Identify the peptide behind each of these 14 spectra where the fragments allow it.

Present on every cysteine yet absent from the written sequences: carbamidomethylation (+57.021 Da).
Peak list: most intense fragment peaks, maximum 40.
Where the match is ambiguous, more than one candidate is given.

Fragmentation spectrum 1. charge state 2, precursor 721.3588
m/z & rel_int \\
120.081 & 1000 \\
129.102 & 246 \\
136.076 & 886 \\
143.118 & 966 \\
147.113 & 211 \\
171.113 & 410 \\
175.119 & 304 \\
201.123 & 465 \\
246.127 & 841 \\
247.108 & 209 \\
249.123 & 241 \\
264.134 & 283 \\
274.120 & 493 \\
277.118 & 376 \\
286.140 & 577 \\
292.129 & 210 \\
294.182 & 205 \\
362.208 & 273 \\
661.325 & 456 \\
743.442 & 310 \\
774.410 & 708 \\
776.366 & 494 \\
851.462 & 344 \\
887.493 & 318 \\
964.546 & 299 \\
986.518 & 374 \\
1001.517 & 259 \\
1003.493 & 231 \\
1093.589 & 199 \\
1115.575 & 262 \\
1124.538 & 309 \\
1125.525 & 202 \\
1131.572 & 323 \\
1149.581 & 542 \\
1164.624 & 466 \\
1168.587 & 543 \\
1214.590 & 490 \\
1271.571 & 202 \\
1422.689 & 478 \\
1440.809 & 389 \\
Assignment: QYYSLDITYFK isolated at M+1 (moderate)
Identified fragments: {"y1": 147.11, "y2": 294.18, "y8": 986.52, "y9": 1149.58, "b2": 292.13, "y1-H2O": 129.10, "y9-H2O": 1131.57, "b2-H2O": 274.12, "a2": 264.13, "imm. F": 120.08, "imm. Y": 136.08}

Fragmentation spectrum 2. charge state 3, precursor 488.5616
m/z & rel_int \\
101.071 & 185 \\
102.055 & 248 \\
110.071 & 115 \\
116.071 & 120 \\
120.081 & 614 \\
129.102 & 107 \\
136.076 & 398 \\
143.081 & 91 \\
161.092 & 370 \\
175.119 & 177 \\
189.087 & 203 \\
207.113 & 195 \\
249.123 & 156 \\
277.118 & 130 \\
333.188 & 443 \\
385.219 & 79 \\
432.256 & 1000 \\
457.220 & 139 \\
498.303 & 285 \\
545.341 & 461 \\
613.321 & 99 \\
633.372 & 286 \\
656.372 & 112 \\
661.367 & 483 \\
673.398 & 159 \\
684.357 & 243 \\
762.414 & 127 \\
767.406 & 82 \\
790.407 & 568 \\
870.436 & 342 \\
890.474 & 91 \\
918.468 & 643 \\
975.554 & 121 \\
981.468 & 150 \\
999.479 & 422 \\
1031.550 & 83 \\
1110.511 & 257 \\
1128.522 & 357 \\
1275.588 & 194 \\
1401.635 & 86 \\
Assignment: TSFEEWARPGHF (very strong)
Mass error: +0.0 ppm
Intensity explained: 36%
Bonds covered: 7 of 11
Source protein: Photosystem I P700 chlorophyll a apoprotein A1 (psaA, Q3C1H8)
Identified fragments: {"y4": 457.22, "y5": 613.32, "y6": 684.36, "y7": 870.44, "y8": 999.48, "y9": 1128.52, "y10": 1275.59, "b2": 189.09, "y8-H2O": 981.47, "y9-H2O": 1110.51, "a2": 161.09, "imm. E": 102.06, "imm. H": 110.07, "imm. F": 120.08}

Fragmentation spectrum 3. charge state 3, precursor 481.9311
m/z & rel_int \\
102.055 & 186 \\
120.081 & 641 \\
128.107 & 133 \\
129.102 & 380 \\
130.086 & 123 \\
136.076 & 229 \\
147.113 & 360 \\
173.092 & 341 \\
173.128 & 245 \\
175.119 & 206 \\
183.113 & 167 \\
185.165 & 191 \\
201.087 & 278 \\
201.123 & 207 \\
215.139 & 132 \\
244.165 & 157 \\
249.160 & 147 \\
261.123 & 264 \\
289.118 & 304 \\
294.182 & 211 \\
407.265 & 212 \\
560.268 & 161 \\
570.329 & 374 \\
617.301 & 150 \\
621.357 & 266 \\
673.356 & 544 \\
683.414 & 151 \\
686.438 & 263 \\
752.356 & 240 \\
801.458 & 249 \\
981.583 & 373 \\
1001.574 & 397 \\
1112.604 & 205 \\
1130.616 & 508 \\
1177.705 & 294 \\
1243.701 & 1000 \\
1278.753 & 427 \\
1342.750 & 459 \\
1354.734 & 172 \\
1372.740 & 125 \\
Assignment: AEIESLKQELQR (moderate)
Identified fragments: {"y1": 175.12, "y6": 801.46, "y8": 1001.57, "y9": 1130.62, "y10": 1243.70, "y11": 1372.74, "b2": 201.09, "y9-H2O": 1112.60, "y11-H2O": 1354.73, "a2": 173.09, "imm. E": 102.06}

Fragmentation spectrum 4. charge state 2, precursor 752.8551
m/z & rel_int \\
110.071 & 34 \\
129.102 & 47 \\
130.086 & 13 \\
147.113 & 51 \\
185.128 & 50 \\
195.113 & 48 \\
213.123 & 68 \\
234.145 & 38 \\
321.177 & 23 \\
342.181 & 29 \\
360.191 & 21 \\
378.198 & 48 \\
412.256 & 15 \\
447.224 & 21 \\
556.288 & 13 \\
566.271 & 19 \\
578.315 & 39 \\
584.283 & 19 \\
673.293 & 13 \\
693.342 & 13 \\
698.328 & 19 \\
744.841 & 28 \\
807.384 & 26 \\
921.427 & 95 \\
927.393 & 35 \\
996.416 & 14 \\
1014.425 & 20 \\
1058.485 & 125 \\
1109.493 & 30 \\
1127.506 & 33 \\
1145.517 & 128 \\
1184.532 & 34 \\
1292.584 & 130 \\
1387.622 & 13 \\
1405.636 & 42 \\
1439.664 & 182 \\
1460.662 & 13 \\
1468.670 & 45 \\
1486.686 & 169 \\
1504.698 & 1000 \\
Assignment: unassigned

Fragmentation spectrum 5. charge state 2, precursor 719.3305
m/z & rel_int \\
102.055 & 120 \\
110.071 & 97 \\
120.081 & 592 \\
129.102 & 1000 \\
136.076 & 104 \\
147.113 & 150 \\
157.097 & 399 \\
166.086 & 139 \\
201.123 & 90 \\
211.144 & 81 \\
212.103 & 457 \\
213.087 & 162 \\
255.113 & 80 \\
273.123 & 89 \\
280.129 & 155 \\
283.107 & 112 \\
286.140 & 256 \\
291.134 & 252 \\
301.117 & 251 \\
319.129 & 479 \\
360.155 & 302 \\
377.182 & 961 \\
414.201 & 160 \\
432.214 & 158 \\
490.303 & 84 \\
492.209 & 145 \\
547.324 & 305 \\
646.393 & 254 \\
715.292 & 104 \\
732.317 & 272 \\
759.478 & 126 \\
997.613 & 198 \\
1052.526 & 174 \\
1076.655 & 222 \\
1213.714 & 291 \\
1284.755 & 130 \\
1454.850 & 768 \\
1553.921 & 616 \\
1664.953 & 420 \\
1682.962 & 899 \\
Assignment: [+26.0157]-EYLNGELTDPNF (very weak)
Identified fragments: {"y1": 166.09, "y2": 280.13, "y3": 377.18, "y4": 492.21, "b2": 319.13, "b3": 432.21, "b6": 732.32, "y3-NH3": 360.16, "b2-H2O": 301.12, "b3-H2O": 414.20, "b6-NH3": 715.29, "a2": 291.13, "imm. E": 102.06, "imm. F": 120.08, "imm. Y": 136.08}

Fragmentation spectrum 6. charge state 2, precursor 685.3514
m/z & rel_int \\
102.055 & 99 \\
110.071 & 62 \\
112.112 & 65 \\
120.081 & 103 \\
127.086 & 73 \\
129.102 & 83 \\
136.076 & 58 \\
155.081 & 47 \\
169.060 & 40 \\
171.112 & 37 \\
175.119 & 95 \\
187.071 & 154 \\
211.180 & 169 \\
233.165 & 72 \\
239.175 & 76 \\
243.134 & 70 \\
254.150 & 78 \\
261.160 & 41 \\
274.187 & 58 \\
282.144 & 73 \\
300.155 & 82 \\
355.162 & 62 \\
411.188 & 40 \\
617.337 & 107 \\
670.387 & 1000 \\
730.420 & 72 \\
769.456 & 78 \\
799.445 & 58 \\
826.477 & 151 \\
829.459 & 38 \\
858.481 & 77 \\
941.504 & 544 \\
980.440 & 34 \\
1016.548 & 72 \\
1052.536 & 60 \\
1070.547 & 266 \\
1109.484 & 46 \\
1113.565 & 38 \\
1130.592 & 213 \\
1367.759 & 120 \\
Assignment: EGLEN[+0.9840]GVPGLEVR (very strong)
Mass error: -0.2 ppm
Intensity explained: 65%
Bonds covered: 8 of 12
Identified fragments: {"y1": 175.12, "y2": 274.19, "y6": 670.39, "y7": 769.46, "y8": 826.48, "y9": 941.50, "y10": 1070.55, "b2": 187.07, "b3": 300.16, "y10-H2O": 1052.54, "b2-H2O": 169.06, "b3-H2O": 282.14, "b4-H2O": 411.19, "a1": 102.06, "internal PG-CO": 127.09, "internal PG": 155.08, "internal GL": 171.11, "internal LE": 243.13, "internal GVP": 254.15}

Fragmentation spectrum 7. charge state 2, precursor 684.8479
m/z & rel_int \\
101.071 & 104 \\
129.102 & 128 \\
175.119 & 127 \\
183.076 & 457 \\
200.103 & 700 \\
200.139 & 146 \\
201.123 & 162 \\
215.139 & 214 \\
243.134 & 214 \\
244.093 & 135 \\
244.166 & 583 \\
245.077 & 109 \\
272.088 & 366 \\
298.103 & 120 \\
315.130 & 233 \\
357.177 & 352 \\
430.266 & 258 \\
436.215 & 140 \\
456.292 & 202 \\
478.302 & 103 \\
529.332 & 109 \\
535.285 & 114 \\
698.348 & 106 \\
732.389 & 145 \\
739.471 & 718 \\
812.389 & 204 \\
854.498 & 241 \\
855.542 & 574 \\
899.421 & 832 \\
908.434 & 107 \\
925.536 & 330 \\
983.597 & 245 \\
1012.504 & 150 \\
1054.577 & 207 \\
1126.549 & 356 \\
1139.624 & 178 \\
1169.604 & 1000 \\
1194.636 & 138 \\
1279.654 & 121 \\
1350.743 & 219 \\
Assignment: AQDEADPLVSVPK (strong)
Mass error: -8.8 ppm
Intensity explained: 51%
Bonds covered: 8 of 12
Source protein: Protein HGV2 (LOC104221802, A0A1U7WAI4)
Identified fragments: {"y2": 244.17, "y4": 430.27, "y5": 529.33, "y7": 739.47, "y8": 854.50, "y9": 925.54, "y10": 1054.58, "y11": 1169.60, "b2": 200.10, "b3": 315.13, "y1-H2O": 129.10, "y12-H2O": 1279.65, "b2-NH3": 183.08, "b3-NH3": 298.10, "internal QD": 244.09, "internal DE": 245.08, "imm. Q": 101.07}

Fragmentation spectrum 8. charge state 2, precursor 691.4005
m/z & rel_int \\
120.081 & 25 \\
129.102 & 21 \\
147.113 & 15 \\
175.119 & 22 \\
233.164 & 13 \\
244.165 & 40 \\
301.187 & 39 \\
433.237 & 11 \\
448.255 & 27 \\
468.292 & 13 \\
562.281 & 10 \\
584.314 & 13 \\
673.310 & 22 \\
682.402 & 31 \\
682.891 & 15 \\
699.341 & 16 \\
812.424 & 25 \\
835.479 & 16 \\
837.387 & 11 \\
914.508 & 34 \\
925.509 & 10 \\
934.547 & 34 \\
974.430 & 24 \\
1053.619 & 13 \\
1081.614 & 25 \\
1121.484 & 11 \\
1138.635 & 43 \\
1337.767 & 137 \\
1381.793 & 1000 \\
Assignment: TPLRPGGGVVFGPK (strong)
Mass error: -1.0 ppm
Intensity explained: 81%
Bonds covered: 6 of 13
Identified fragments: {"y1": 147.11, "y2": 244.17, "y3": 301.19, "y4": 448.26, "y10": 914.51, "b4": 468.29, "b9": 835.48, "b10": 934.55, "b11": 1081.61, "b12": 1138.64, "y1-H2O": 129.10, "a11": 1053.62, "precursor-H2O(2+)": 682.40, "precursor-NH3(2+)": 682.89, "precursor": 1381.79, "imm. F": 120.08}

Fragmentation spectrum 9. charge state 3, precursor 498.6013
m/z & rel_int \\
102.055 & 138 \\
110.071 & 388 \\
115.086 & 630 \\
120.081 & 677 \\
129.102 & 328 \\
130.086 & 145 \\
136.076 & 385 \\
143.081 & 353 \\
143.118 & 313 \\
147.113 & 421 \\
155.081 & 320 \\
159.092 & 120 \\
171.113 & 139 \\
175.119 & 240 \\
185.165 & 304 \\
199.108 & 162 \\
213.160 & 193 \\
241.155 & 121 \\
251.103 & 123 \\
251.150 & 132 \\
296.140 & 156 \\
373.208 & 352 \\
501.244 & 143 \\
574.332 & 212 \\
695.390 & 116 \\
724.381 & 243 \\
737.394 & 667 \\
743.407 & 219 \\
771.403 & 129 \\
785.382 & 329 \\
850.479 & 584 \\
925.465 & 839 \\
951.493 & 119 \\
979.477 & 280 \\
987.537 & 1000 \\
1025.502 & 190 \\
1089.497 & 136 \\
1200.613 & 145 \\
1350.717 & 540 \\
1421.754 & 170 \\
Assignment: AASYIHLYSAQLR isolated at M+1 (very strong)
Intensity explained: 46%
Bonds covered: 7 of 12
Source protein: Nuclear pore complex protein Nup160a (NbNup160a, W6JPR1)
Identified fragments: {"y1": 175.12, "y5": 574.33, "y6": 737.39, "y7": 850.48, "y8": 987.54, "y11": 1350.72, "y12": 1421.75, "b2": 143.08, "a2": 115.09, "internal SY": 251.10, "internal IH": 251.15, "internal SYIH": 501.24, "imm. H": 110.07, "imm. Y": 136.08}

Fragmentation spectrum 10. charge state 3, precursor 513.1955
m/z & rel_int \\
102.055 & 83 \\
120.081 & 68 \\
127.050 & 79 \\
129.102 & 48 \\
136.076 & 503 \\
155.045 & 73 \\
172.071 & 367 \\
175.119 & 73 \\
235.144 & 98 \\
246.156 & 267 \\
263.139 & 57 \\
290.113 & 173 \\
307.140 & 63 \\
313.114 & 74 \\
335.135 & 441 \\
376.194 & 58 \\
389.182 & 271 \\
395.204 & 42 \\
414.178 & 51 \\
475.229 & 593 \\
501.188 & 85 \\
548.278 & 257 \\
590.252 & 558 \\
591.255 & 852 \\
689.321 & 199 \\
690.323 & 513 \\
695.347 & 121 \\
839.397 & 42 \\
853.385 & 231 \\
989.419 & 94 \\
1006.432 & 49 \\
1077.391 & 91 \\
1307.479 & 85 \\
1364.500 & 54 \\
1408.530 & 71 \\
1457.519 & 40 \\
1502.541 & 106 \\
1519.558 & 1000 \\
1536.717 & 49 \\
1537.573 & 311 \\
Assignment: ETTENESANEGYR plus a calcium ion in place of two protons (+37.947 Da), site not determined (weak)
Identified fragments: {"y1": 175.12, "y3": 395.20, "y9": 1077.39, "y11": 1307.48, "y12": 1408.53, "a1": 102.06, "precursor": 1537.57, "imm. Y": 136.08}

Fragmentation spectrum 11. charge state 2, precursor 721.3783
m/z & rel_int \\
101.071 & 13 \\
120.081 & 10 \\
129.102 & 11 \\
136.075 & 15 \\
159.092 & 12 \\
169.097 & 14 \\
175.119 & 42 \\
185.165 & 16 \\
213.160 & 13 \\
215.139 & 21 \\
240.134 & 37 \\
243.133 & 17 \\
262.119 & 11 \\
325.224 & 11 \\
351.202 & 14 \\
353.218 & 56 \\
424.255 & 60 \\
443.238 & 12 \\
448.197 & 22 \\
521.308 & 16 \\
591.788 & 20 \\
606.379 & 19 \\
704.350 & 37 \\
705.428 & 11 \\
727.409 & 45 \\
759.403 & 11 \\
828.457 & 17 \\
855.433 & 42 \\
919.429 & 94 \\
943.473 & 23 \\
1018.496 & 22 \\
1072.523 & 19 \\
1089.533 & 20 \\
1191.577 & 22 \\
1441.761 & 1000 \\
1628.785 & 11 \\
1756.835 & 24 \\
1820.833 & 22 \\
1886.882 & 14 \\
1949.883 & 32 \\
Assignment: [+26.0157]-AAALAVPTNDM[+15.9949]AVR (weak)
Identified fragments: {"y1": 175.12, "y8": 919.43, "y9": 1018.50, "y10": 1089.53, "b2": 169.10, "b3": 240.13, "b4": 353.22, "b5": 424.26, "y8-CH4SO": 855.43, "a4": 325.22}

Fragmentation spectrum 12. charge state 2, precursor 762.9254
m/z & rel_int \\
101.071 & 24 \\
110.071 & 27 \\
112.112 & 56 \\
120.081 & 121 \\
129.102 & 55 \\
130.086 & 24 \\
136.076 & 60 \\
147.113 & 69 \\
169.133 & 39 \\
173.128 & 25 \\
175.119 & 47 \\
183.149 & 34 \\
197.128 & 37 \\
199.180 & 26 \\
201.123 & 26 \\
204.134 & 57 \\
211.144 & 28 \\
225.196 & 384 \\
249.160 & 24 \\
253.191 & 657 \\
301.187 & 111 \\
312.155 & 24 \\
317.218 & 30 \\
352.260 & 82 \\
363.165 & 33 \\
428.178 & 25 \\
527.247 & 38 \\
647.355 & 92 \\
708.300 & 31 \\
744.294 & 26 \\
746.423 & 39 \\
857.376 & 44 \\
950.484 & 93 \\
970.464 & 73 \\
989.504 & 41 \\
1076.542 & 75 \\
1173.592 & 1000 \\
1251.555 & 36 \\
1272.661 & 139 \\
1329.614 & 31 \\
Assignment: [+26.0157]-LLVPSDQVGCIIGK (strong)
Mass error: -1.2 ppm
Intensity explained: 76%
Bonds covered: 9 of 13
Identified fragments: {"y1": 147.11, "y2": 204.13, "y3": 317.22, "y6": 647.36, "y7": 746.42, "y9": 989.50, "y10": 1076.54, "y11": 1173.59, "y12": 1272.66, "b2": 253.19, "b3": 352.26, "y1-H2O": 129.10, "y1-NH3": 130.09, "a1": 112.11, "a2": 225.20, "internal VP-CO": 169.13, "internal VP": 197.13, "internal PSDQ": 428.18, "internal PSDQV": 527.25, "imm. Q": 101.07}

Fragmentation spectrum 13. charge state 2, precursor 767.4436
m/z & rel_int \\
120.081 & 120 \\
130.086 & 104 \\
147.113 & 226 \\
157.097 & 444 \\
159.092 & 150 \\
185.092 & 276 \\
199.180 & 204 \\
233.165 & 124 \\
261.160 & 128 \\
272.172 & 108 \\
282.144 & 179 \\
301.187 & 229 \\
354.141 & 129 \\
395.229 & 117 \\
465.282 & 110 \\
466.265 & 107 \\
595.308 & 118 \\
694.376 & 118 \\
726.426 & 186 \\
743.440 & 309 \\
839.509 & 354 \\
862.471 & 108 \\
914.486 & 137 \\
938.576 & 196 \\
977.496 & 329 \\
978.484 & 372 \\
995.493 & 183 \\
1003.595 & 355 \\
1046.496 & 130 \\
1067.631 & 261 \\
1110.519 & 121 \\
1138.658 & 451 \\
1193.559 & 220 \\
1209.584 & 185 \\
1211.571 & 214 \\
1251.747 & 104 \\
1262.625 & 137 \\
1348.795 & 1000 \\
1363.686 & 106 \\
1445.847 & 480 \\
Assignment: SPPIAEVIQAGVVPR isolated at M+1 (very strong)
Intensity explained: 47%
Bonds covered: 9 of 14
Source protein: Importin subunit alpha (LOC104215391, A0A1U7V5N8)
Identified fragments: {"y2": 272.17, "y7": 726.43, "y8": 839.51, "y9": 938.58, "y11": 1138.66, "y12": 1251.75, "y13": 1348.80, "y14": 1445.85, "b2": 185.09, "b3": 282.14, "b4": 395.23, "b5": 466.27, "b6": 595.31, "b7": 694.38, "a2": 157.10}

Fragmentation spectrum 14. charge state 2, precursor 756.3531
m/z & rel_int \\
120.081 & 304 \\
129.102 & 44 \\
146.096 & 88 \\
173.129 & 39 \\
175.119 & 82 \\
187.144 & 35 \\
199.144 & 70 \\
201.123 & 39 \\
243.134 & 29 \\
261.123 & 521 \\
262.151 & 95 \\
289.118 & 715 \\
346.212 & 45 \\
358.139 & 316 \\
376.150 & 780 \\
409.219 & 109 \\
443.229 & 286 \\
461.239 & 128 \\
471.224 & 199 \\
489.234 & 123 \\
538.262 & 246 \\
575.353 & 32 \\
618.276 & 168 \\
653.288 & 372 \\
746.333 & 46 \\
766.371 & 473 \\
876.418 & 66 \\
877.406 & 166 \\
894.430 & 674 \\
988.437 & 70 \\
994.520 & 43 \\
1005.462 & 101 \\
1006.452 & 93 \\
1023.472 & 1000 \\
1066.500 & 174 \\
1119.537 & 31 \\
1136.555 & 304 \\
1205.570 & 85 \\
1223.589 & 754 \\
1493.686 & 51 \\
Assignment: FDP[+15.9949]LEQLDEFSR (weak); else FP[+15.9949]DLEQLDEFSR (very weak)
Identified fragments (top candidate): {"y1": 175.12, "y2": 262.15, "y3": 409.22, "y4": 538.26, "y5": 653.29, "y6": 766.37, "y7": 894.43, "y8": 1023.47, "y9": 1136.56, "b3": 376.15, "b4": 489.23, "b5": 618.28, "b6": 746.33, "y7-H2O": 876.42, "y7-NH3": 877.41, "y8-H2O": 1005.46, "y8-NH3": 1006.45, "y9-NH3": 1119.54, "b3-H2O": 358.14, "b4-H2O": 471.22, "a4": 461.24, "internal LE": 243.13, "imm. F": 120.08}

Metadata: The sample originates from Nicotiana benthamiana. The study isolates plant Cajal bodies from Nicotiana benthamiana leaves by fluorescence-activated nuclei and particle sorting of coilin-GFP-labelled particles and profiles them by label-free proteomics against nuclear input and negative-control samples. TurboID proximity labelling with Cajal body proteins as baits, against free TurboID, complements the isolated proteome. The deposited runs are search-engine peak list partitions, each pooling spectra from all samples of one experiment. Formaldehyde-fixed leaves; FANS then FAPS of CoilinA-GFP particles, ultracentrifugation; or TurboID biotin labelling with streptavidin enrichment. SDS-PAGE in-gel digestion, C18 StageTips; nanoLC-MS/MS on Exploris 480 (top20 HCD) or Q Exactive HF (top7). Enzyme: trypsin. Fragment peaks have been charge-reduced to 1+ wherever their charge could be determined.